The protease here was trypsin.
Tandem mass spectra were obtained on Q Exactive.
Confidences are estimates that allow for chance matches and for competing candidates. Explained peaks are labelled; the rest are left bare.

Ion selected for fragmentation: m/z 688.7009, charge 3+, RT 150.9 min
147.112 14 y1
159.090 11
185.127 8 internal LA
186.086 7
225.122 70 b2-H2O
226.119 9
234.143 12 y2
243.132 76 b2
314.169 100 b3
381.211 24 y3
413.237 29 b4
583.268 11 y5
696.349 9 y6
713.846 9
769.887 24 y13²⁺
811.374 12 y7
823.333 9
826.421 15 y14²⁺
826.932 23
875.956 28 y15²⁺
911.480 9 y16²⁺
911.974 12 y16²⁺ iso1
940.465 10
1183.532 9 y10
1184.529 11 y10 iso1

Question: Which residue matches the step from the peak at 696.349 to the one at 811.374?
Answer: The spacing comes out at 115.025. That corresponds to aspartate (D), residue mass 115.027.

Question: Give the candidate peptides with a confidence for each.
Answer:
1. (+42.01)-SLAVLLNKEDKDISDFSK [99%]